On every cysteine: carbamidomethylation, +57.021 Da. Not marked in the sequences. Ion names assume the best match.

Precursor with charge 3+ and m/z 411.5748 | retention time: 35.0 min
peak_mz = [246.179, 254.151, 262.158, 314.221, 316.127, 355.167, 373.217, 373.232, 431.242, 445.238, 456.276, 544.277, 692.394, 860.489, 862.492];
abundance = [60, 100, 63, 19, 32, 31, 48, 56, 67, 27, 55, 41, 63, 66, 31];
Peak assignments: 246.179 (y2), 692.394 (y6), 860.489 (y8), 373.232 (b3), 373.217 (y7-H2O²⁺), 262.158 (b5-H2O²⁺)
Peptide matches:
  MLKPAADFLVK - probable
PTMs: none
Calculated monoisotopic mass: 1231.6999 Da
Precursor error: +2.2 ppm
Share of listed intensity explained: 47%
Bond coverage: 3 of 10
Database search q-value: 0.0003
Protein's organism: Caulobacter vibrioides
Measured neutral mass: 1231.703 Da

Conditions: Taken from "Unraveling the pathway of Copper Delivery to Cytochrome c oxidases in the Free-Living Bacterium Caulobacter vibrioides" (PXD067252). The sample was prepared from Caulobacter vibrioides NA1000. Enzymatic digestion was performed using trypsin. Note that the instrument was timsTOF Pro.